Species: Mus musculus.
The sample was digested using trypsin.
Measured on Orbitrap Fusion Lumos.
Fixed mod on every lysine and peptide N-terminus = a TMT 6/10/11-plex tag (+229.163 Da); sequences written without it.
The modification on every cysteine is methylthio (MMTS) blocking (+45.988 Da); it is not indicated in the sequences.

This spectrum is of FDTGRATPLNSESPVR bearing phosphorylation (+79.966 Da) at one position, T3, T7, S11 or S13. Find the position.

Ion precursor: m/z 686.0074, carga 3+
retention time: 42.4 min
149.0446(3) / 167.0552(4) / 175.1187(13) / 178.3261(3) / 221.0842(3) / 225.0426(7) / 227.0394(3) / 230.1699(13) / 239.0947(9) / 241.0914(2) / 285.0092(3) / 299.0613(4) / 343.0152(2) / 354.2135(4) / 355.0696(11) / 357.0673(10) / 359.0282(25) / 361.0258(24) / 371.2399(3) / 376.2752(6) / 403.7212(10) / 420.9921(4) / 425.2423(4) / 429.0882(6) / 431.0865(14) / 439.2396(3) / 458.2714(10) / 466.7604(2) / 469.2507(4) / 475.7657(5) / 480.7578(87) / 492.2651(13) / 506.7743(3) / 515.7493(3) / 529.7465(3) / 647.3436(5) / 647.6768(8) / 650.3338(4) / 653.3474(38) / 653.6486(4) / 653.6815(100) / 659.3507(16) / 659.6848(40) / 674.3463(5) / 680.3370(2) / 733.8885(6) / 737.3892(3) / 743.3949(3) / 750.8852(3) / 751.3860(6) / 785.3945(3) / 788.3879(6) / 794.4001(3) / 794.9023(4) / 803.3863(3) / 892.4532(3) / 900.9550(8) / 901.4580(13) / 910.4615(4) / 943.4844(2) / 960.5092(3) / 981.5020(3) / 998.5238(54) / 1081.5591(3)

Site assignment: T7 (FDTGRAT(ph)PLNSESPVR). Modification at T7 explains b5²⁺ at 403.7212, b6²⁺ at 439.2396 and b4 at 650.3338; modification at T3 does not. y6 at 674.3463, y7 at 788.3879 and y9 at 998.5238 can be matched with the modification on T7, but not with it on S11. ion(s): y4 at 458.2714, y7 at 788.3879 and y9 at 998.5238 | fits: T7 | does not fit: S13.

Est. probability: 0.99
Fragment assignments: y1 (175.1187) | cleaved tag (230.1699) | y3-NH3 (354.2135) | y3 (371.2399) | b5²⁺ (403.7212) | b6²⁺ (439.2396) | y4 (458.2714) | b7-H3PO4²⁺ (480.7578) | b2 (492.2651) | b7²⁺ (529.7465) | b4 (650.3338) | precursor-H3PO4³⁺ (653.3474) | y6 (674.3463) | precursor-NH3³⁺ (680.3370) | y14-H3PO4²⁺ (733.8885) | b12-H3PO4²⁺ (750.8852) | b12-H3PO4²⁺ 13C (751.3860) | y7 (788.3879) | b13-H3PO4²⁺ (794.4001) | b13-H3PO4²⁺ 13C (794.9023) | b15-H3PO4²⁺ (892.4532) | b7-H3PO4 (960.5092) | y9-NH3 (981.5020) | y9 (998.5238) | y10-H3PO4 (1081.5591)